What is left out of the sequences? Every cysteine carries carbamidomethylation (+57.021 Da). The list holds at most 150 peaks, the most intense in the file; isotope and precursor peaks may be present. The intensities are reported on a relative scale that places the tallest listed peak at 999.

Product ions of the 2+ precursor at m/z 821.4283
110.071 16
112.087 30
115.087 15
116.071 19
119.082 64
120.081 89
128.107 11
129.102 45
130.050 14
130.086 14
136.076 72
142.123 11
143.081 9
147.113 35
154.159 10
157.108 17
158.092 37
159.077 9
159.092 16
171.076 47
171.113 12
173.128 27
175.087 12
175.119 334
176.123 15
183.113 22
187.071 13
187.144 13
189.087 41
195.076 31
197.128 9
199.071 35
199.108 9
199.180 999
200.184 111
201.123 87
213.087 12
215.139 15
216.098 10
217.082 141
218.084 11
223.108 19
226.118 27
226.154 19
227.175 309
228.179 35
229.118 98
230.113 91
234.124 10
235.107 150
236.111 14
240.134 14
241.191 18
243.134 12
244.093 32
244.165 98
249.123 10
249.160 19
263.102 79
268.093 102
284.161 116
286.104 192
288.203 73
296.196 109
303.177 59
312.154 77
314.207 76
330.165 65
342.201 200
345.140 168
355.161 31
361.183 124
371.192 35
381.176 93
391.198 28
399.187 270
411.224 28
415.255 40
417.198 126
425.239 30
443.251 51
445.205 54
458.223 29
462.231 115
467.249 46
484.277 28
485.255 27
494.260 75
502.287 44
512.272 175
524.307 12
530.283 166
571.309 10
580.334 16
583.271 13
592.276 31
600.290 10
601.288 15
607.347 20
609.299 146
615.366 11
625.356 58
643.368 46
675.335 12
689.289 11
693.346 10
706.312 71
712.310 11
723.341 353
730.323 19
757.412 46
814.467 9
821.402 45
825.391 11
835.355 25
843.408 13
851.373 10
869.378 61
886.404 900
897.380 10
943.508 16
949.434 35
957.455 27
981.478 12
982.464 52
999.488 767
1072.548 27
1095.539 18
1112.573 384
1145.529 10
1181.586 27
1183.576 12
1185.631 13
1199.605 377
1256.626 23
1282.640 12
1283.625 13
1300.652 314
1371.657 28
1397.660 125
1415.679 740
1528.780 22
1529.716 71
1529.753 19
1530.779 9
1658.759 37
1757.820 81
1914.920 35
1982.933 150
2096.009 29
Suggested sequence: IIDTSLLYNFTGER
Estimated confidence: 0.99
Theoretical neutral mass: 1640.8410 Da | Mass error: +0.6 ppm | Bonds covered: 11 of 13 | Neutral mass: 1640.842 Da | Specificity: one end was not made by the enzyme | Stretches of unproven order: G12-E13
Fragment assignments: y1 at 175.119, y3 at 361.183, y4 at 462.231, y5 at 609.299, y6 at 723.341, y7 at 886.404, y8 at 999.488, y9 at 1112.573, y10 at 1199.605, y11 at 1300.652, y12 at 1415.679, b2 at 227.175, b3 at 342.201, b4 at 443.251, b5 at 530.283, b6 at 643.368, y1-H2O at 157.108, y1-NH3 at 158.092, y4-NH3 at 445.205, y5-NH3 at 592.276, y6-NH3 at 706.312, y7-NH3 at 869.378, y8-H2O at 981.478, y8-NH3 at 982.464, y9-NH3 at 1095.539, y10-H2O at 1181.586, y11-H2O at 1282.640, y11-NH3 at 1283.625, y12-H2O at 1397.660, b4-H2O at 425.239, b5-H2O at 512.272, b6-H2O at 625.356, a2 at 199.180, a3 at 314.207, a4 at 415.255, a5 at 502.287, a6 at 615.366, int(TG) at 159.077, int(TS-H2O) at 171.076, int(SL-CO) at 173.128, int(SL-H2O) at 183.113, int(GE) at 187.071, int(TS) at 189.087, int(DT-H2O) at 199.071, int(SL) at 201.123, int(DT) at 217.082, int(ID) at 229.118, int(FT) at 249.123, int(IDT-H2O) at 312.154, int(IDT) at 330.165, int(LYN) at 391.198, int(IDTS) at 417.198, imm(R-NH3) at 112.087, imm(F) at 120.081, imm(Y) at 136.076, y1 M+1 at 176.123, a2 M+1 at 200.184, int(DT) M+1 at 218.084, b2 M+1 at 228.179

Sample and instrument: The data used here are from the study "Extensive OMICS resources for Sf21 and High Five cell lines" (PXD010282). Species listed for the study: Spodoptera frugiperda and Trichoplusia ni. Recorded for this sample: strain: Sf21; material: cells; extract: tryptic peptides, high pH reversed-phase prefractionated; method: MaxQuant Andromeda peak list, HCD FTMS. Proteins were digested with trypsin. Processing: isotope clusters collapsed and converted to charge 1; other peaks left as measured.